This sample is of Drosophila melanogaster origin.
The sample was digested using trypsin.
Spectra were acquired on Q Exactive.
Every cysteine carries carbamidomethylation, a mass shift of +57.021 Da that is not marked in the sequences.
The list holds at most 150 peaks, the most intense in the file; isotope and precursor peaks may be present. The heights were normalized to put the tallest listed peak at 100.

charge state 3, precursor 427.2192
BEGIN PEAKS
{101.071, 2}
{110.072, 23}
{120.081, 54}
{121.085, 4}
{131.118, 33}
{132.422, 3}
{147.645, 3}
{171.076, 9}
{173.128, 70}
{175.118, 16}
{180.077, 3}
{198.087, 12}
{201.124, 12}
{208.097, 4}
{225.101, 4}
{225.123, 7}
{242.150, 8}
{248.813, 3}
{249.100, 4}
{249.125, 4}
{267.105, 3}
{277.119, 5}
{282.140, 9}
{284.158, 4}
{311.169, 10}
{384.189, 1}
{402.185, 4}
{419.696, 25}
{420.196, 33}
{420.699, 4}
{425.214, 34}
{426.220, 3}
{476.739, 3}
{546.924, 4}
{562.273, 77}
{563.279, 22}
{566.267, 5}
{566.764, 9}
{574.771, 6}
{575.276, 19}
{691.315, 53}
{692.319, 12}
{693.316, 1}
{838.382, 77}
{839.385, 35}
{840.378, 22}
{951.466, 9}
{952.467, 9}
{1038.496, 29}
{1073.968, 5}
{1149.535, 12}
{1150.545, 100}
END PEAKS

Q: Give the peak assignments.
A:
y1 +R	175.12
y3 +SY	425.21
y4 +H	562.27
y5 +E	691.32
y6 +F	838.38
y6++	419.70
y7 +I	951.47
y8 +S	1038.50
b2 +IQ	242.15
y9-NH3	1149.54
b2-NH3	225.12
b3-H2O	311.17
SI-CO internal	173.13
SI internal	201.12
FE-CO internal	249.13
FE internal	277.12
Q immonium	101.07
H immonium	110.07
F immonium	120.08
F immonium isotope	121.09
y3 isotope	426.22
y4 isotope	563.28
y5 isotope	692.32
y5 2nd isotope	693.32
y6 isotope	839.39
y7 isotope	952.47

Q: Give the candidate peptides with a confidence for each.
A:
- IQSIFEHSYR [99%]

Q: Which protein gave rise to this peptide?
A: Male fertility factor kl5 (kl-5, Q5LJN5), residues 269 to 278.

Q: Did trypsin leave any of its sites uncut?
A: Missed cleavages: none.

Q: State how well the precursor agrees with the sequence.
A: That is an error of +0.1 ppm, since the calculated m/z is 427.2192.

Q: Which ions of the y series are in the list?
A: y1, y3, y4, y5, y6, y7 and y8.